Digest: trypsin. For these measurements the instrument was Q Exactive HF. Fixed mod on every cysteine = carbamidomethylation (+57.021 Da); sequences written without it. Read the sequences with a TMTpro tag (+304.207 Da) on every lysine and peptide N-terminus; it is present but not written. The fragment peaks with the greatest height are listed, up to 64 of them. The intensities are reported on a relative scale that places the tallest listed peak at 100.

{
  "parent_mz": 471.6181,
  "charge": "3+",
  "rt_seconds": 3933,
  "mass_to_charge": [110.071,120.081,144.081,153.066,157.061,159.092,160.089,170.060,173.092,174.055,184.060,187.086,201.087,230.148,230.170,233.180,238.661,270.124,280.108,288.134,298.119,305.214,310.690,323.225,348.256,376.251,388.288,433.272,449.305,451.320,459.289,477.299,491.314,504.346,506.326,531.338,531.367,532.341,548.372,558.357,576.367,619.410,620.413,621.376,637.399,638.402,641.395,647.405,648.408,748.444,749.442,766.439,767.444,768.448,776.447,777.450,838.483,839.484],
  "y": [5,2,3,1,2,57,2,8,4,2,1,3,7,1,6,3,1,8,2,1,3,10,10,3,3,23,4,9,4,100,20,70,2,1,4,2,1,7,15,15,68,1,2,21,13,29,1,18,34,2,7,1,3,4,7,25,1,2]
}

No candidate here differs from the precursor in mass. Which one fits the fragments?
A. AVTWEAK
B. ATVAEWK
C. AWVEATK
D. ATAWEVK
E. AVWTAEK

Selected: B, ATVAEWK. Matching the b and y ions to the spectrum gives 3 for A, 8 for B, 2 for C, 3 for D and 2 for E.

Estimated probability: 99%
Matched peaks:
y1	451.320
b2	477.299
b3	576.367
immonium W	159.092
b1	376.251
b2-H2O	459.289
b4	647.405
a3	548.372
b3-H2O	558.357
y2	637.399
intact tag	305.214
y2-NH3++	310.690
b5	776.447
int AE	201.087
a2	449.305
int AE-CO	173.092
a1	348.256
y3	766.439
a4	619.410